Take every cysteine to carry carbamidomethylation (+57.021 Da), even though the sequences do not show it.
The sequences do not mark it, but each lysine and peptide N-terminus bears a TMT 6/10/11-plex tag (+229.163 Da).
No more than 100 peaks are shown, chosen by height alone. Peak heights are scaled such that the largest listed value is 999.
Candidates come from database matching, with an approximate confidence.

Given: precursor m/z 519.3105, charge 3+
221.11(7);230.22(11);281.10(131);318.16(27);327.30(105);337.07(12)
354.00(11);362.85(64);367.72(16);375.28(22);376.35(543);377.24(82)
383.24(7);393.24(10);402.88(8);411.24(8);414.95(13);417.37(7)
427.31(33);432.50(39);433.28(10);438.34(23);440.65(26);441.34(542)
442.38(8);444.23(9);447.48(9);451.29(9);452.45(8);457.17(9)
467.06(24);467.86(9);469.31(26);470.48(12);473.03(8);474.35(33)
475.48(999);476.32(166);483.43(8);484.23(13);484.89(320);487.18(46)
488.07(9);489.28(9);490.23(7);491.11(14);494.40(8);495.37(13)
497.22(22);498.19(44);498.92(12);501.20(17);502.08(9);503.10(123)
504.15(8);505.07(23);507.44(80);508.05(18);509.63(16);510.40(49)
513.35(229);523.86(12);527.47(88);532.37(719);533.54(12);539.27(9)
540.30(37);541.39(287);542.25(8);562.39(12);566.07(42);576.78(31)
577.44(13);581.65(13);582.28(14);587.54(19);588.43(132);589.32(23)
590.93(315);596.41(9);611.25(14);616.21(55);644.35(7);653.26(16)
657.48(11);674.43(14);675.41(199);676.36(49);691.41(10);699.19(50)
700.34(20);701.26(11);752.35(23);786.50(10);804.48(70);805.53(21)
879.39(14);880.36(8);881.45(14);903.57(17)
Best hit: AHTNVESLVK
Confidence in the match: 99%
Molecular formula: C63[13C]8H120N16[15N]2O20; Error: -2.5 ppm; Share of listed intensity explained: 73%
Ion assignments:
376.35 y1
475.48 y2
588.43 y3
675.41 y4
804.48 y5
438.34 b2
327.30 b4²⁺
752.35 b5
441.34 b6²⁺
484.89 b7²⁺
541.39 b8²⁺
590.93 b9²⁺
532.37 b8-H2O²⁺
513.35 precursor-H2O³⁺
377.24 y1 13C
476.32 y2 13C
589.32 y3 13C
676.36 y4 13C
805.53 y5 13C

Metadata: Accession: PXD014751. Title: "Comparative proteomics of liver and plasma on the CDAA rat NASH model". The sample under study is from Rattus norvegicus. Experimental condition: strain: Han Wistar (RjHan:WI); time: 12 weeks on diet; diet: CDAA and CSAA animals mixed in one TMT plex. The proteins underwent trypsin digestion. The spectra come from Orbitrap Fusion Lumos, and fragmentation was by CID. Fragment masses are of low resolution, good to about 0.5 m/z.